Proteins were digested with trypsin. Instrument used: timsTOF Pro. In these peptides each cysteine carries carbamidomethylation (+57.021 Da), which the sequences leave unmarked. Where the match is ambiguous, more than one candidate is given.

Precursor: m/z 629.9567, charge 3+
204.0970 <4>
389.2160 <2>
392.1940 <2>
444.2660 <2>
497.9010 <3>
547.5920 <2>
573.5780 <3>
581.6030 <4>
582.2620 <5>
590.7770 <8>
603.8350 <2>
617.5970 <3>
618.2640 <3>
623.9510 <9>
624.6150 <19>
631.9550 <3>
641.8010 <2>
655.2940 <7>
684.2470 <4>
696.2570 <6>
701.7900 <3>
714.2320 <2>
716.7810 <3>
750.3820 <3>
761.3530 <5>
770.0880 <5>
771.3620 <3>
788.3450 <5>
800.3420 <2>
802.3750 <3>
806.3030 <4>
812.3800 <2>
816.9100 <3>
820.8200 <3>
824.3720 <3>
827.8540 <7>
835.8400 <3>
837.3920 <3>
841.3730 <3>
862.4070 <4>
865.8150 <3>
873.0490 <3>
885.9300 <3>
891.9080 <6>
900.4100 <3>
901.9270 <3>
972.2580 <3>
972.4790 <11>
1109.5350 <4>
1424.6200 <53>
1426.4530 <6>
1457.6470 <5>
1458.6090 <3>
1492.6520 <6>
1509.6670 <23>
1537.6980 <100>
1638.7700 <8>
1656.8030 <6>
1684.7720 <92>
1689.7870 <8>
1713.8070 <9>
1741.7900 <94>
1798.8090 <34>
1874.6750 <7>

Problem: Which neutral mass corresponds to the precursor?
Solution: 1886.848 Da, i.e. (m/z − 1.00728) × 3.

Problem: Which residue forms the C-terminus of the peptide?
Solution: A, that is, alanine.

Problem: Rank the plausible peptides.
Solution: KTEQDADLAHAEDLFGGA
Confidence in the match: probable, 90%

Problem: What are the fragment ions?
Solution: y3 at 204.0970, b11-NH3 2+ at 582.2620, b11 2+ at 590.7770, precursor-H2O 3+ at 623.9510, b12 2+ at 655.2940, y8-H2O at 761.3530, b7 at 788.3450, b16-H2O 2+ at 862.4070, b9 at 972.4790, b10 at 1109.5350, b13 at 1424.6200, b14 at 1537.6980, b15 at 1684.7720, a16 at 1713.8070, b16 at 1741.7900, b17 at 1798.8090

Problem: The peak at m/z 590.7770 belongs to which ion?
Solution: Peak at m/z 590.7770, assigned b11 2+: the first 11 residues (KTEQDADLAHA), charge 2+.